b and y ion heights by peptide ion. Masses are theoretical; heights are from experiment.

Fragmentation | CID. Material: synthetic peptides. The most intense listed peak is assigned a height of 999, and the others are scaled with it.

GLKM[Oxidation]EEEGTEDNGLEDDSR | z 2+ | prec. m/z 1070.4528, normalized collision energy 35
- 377.178 ... 166 "y(3)"
- 492.205 ... 139 "y(4)"
- 575.286 ... 55 "b(5)"
- 621.247 ... 166 "y(5)"
- 704.328 ... 111 "b(6)"
- 734.332 ... 111 "y(6)"
- 791.353 ... 999 "y(7)"
- 833.371 ... 139 "b(7)"
- 890.392 ... 83 "b(8)"
- 905.396 ... 721 "y(8)"
- 985.400 ... 305 "y(17) 2+"
- 991.440 ... 83 "b(9)"
- 1020.423 ... 361 "y(9)"
- 1041.942 ... 55 "y(18) 2+"
- 1120.483 ... 111 "b(10)"
- 1149.465 ... 139 "y(10)"
- 1235.510 ... 721 "b(11)"
- 1250.513 ... 139 "y(11)"
- 1307.535 ... 527 "y(12)"
- 1349.553 ... 55 "b(12)"
- 1436.577 ... 194 "y(13)"
- 1519.658 ... 83 "b(14)"
- 1565.620 ... 111 "y(14)"
- 1648.701 ... 55 "b(15)"
- 1694.662 ... 55 "y(15)"
- 1763.728 ... 83 "b(16)"
- 1841.698 ... 83 "y(16)"
- 1878.755 ... 139 "b(17)"

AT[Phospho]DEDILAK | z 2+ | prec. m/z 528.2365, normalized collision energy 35
- 218.150 ... 390 "y(2)"
- 253.058 ... 230 "b(2)"
- 331.234 ... 709 "y(3)"
- 344.697 ... 30 "y(6) 2+"
- 368.085 ... 100 "b(3)"
- 402.211 ... 90 "y(7) 2+"
- 444.318 ... 420 "y(4)"
- 492.718 ... 170 "y(8) 2+"
- 497.128 ... 180 "b(4)"
- 559.345 ... 330 "y(5)"
- 612.155 ... 200 "b(5)"
- 688.388 ... 400 "y(6)"
- 725.239 ... 160 "b(6)"
- 803.415 ... 999 "y(7)"
- 838.323 ... 140 "b(7)"
- 909.360 ... 130 "b(8)"
- 984.429 ... 70 "y(8)"

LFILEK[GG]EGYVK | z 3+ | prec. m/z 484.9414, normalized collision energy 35
- 147.113 ... 10 "y(1)"
- 233.637 ... 270 "y(4) 2+"
- 246.181 ... 20 "y(2)"
- 261.160 ... 230 "b(2)"
- 374.244 ... 80 "b(3)"
- 409.245 ... 30 "y(3)"
- 419.227 ... 200 "y(6) 2+"
- 429.758 ... 20 "b(6) 2+"
- 466.266 ... 290 "y(4)"
- 522.790 ... 30 "b(8) 2+"
- 540.290 ... 260 "y(8) 2+"
- 595.309 ... 70 "y(5)"
- 596.832 ... 999 "y(9) 2+"
- 604.322 ... 20 "b(9) 2+"
- 616.370 ... 70 "b(5)"
- 653.856 ... 20 "b(10) 2+"
- 670.366 ... 290 "y(10) 2+"
- 837.446 ... 20 "y(6)"
- 966.489 ... 10 "y(7)"

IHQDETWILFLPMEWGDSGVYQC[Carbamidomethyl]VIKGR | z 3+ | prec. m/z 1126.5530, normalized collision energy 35
- 360.235 ... 20 "y(3)"
- 366.713 ... 20 "y(6) 2+"
- 379.209 ... 20 "b(3)"
- 430.742 ... 20 "y(7) 2+"
- 455.706 ... 20 "b(7) 2+"
- 473.319 ... 30 "y(4)"
- 494.236 ... 30 "b(4)"
- 512.274 ... 30 "y(8) 2+"
- 561.808 ... 20 "y(9) 2+"
- 572.388 ... 20 "y(5)"
- 590.319 ... 20 "y(10) 2+"
- 623.278 ... 50 "b(5)"
- 633.835 ... 160 "y(11) 2+"
- 642.325 ... 20 "b(10) 2+"
- 691.348 ... 20 "y(12) 2+"
- 719.859 ... 40 "y(13) 2+"
- 724.326 ... 50 "b(6)"
- 732.419 ... 60 "y(6)"
- 747.393 ... 20 "b(12) 2+"
- 812.899 ... 80 "y(14) 2+"
- 812.913 ... 60 "b(13) 2+"
- 860.477 ... 80 "y(7)"
- 877.435 ... 40 "b(14) 2+"
- 910.405 ... 160 "b(7)"
- 942.940 ... 30 "y(16) 2+"
- 970.474 ... 20 "b(15) 2+"
- 991.467 ... 999 "y(17) 2+"
- 998.985 ... 40 "b(16) 2+"
- 1023.540 ... 340 "y(8)"
- 1048.009 ... 519 "y(18) 2+"
- 1056.498 ... 50 "b(17) 2+"
- 1100.014 ... 90 "b(18) 2+"
- 1136.573 ... 110 "b(9)"
- 1178.085 ... 589 "y(20) 2+"
- 1179.630 ... 310 "y(10)"
- 1234.627 ... 360 "y(21) 2+"
- 1259.591 ... 30 "b(21) 2+"
- 1266.662 ... 190 "y(11)"
- 1283.642 ... 190 "b(10)"
- 1323.620 ... 20 "b(22) 2+"
- 1327.667 ... 240 "y(22) 2+"
- 1378.190 ... 240 "y(23) 2+"
- 1381.689 ... 50 "y(12)"
- 1396.726 ... 280 "b(11)"
- 1403.636 ... 20 "b(23) 2+"
- 1438.711 ... 110 "y(13)"
- 1442.712 ... 160 "y(24) 2+"
- 1453.170 ... 20 "b(24) 2+"
- 1493.779 ... 20 "b(12)"
- 1500.225 ... 320 "y(25) 2+"
- 1509.712 ... 40 "b(25) 2+"
- 1564.254 ... 649 "y(26) 2+"
- 1573.759 ... 10 "b(26) 2+"
- 1624.819 ... 100 "b(13)"
- 1753.862 ... 40 "b(14)"
- 1981.926 ... 100 "y(17)"
- 1996.963 ... 10 "b(16)"

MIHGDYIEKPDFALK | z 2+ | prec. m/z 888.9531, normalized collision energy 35
- 331.234 ... 50 "y(3)"
- 382.191 ... 175 "b(3)"
- 409.742 ... 25 "y(7) 2+"
- 415.697 ... 50 "b(7) 2+"
- 439.212 ... 125 "b(4)"
- 474.263 ... 25 "y(8) 2+"
- 478.302 ... 275 "y(4)"
- 480.218 ... 50 "b(8) 2+"
- 544.266 ... 100 "b(9) 2+"
- 554.239 ... 350 "b(5)"
- 593.329 ... 25 "y(5)"
- 612.337 ... 50 "y(10) 2+"
- 669.851 ... 50 "y(11) 2+"
- 690.382 ... 475 "y(6)"
- 698.361 ... 150 "y(12) 2+"
- 717.302 ... 300 "b(6)"
- 723.840 ... 100 "b(12) 2+"
- 759.358 ... 175 "b(13) 2+"
- 766.891 ... 999 "y(13) 2+"
- 815.900 ... 325 "b(14) 2+"
- 818.477 ... 400 "y(7)"
- 823.433 ... 125 "y(14) 2+"
- 830.387 ... 400 "b(7)"
- 947.520 ... 300 "y(8)"
- 959.429 ... 450 "b(8)"
- 1060.604 ... 200 "y(9)"
- 1087.524 ... 275 "b(9)"
- 1223.667 ... 325 "y(10)"
- 1299.604 ... 275 "b(11)"
- 1338.694 ... 125 "y(11)"
- 1395.715 ... 425 "y(12)"
- 1446.672 ... 75 "b(12)"
- 1517.709 ... 75 "b(13)"
- 1532.774 ... 25 "y(13)"
- 1630.793 ... 50 "b(14)"

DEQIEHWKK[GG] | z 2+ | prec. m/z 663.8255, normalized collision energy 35
- 245.077 ... 150 "b(2)"
- 261.156 ... 569 "y(1)"
- 356.698 ... 40 "y(4) 2+"
- 373.135 ... 440 "b(3)"
- 376.664 ... 20 "b(6) 2+"
- 389.251 ... 340 "y(2)"
- 421.219 ... 40 "y(5) 2+"
- 469.704 ... 190 "b(7) 2+"
- 477.761 ... 90 "y(6) 2+"
- 486.219 ... 280 "b(4)"
- 533.751 ... 190 "b(8) 2+"
- 541.791 ... 190 "y(7) 2+"
- 575.330 ... 859 "y(3)"
- 606.312 ... 999 "y(8) 2+"
- 615.262 ... 280 "b(5)"
- 712.389 ... 789 "y(4)"
- 752.321 ... 450 "b(6)"
- 841.432 ... 699 "y(5)"
- 938.400 ... 460 "b(7)"
- 954.516 ... 390 "y(6)"
- 1066.495 ... 589 "b(8)"
- 1082.574 ... 50 "y(7)"

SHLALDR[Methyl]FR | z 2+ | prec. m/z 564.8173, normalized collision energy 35
- 175.119 ... 50 "y(1)"
- 225.098 ... 440 "b(2)"
- 304.169 ... 170 "y(4) 2+"
- 319.169 ... 30 "b(6) 2+"
- 322.187 ... 100 "y(2)"
- 338.182 ... 430 "b(3)"
- 360.711 ... 20 "y(5) 2+"
- 396.230 ... 20 "y(6) 2+"
- 404.227 ... 20 "b(7) 2+"
- 409.219 ... 170 "b(4)"
- 452.772 ... 140 "y(7) 2+"
- 477.761 ... 30 "b(8) 2+"
- 492.304 ... 999 "y(3)"
- 521.301 ... 80 "y(8) 2+"
- 522.303 ... 180 "b(5)"
- 607.331 ... 40 "y(4)"
- 637.330 ... 779 "b(6)"
- 720.415 ... 30 "y(5)"
- 791.452 ... 70 "y(6)"
- 807.447 ... 80 "b(7)"
- 904.536 ... 60 "y(7)"
- 954.516 ... 120 "b(8)"

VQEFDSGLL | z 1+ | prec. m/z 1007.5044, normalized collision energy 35
- 357.177 ... 40 "b(3)"
- 504.266 ... 50 "y(5)"
- 619.272 ... 110 "b(5)"
- 651.335 ... 40 "y(6)"
- 706.304 ... 60 "b(6)"
- 763.326 ... 110 "b(7)"
- 780.377 ... 70 "y(7)"
- 876.410 ... 999 "b(8)"

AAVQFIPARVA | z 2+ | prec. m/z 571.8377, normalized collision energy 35
- 242.150 ... 40 "b(3)"
- 345.224 ... 30 "y(3)"
- 370.208 ... 70 "b(4)"
- 416.262 ... 20 "y(4)"
- 451.266 ... 90 "y(8) 2+"
- 477.780 ... 120 "b(9) 2+"
- 500.801 ... 160 "y(9) 2+"
- 513.314 ... 999 "y(5)"
- 517.277 ... 160 "b(5)"
- 527.314 ... 190 "b(10) 2+"
- 536.319 ... 30 "y(10) 2+"
- 626.398 ... 270 "y(6)"
- 630.361 ... 629 "b(6)"
- 727.414 ... 20 "b(7)"
- 773.467 ... 250 "y(7)"
- 798.451 ... 40 "b(8)"
- 901.525 ... 70 "y(8)"
- 954.552 ... 40 "b(9)"

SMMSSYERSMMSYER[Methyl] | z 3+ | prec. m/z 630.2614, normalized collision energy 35
- 219.080 ... 50 "b(2)"
- 318.177 ... 20 "y(2)"
- 350.120 ... 40 "b(3)"
- 415.680 ... 10 "y(6) 2+"
- 437.152 ... 10 "b(4)"
- 481.241 ... 40 "y(3)"
- 486.699 ... 20 "b(8) 2+"
- 524.184 ... 20 "b(5)"
- 530.215 ... 30 "b(9) 2+"
- 537.247 ... 40 "y(8) 2+"
- 568.273 ... 120 "y(4)"
- 595.736 ... 120 "b(10) 2+"
- 601.768 ... 70 "y(9) 2+"
- 661.256 ... 80 "b(11) 2+"
- 683.300 ... 120 "y(10) 2+"
- 687.248 ... 20 "b(6)"
- 699.313 ... 170 "y(5)"
- 704.772 ... 40 "b(12) 2+"
- 726.816 ... 150 "y(11) 2+"
- 770.332 ... 470 "y(12) 2+"
- 786.304 ... 10 "b(13) 2+"
- 830.354 ... 20 "y(6)"
- 835.852 ... 999 "y(13) 2+"
- 850.825 ... 10 "b(14) 2+"
- 917.386 ... 10 "y(7)"
- 1190.464 ... 20 "b(10)"

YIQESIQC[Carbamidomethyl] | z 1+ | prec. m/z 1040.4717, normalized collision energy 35
- 307.107 ... 40 "y(2)"
- 405.213 ... 70 "b(3)"
- 420.191 ... 20 "y(3)"
- 507.223 ... 140 "y(4)"
- 534.256 ... 270 "b(4)"
- 621.288 ... 450 "b(5)"
- 636.266 ... 120 "y(5)"
- 734.372 ... 909 "b(6)"
- 764.324 ... 400 "y(6)"
- 862.430 ... 999 "b(7)"
- 877.408 ... 30 "y(7)"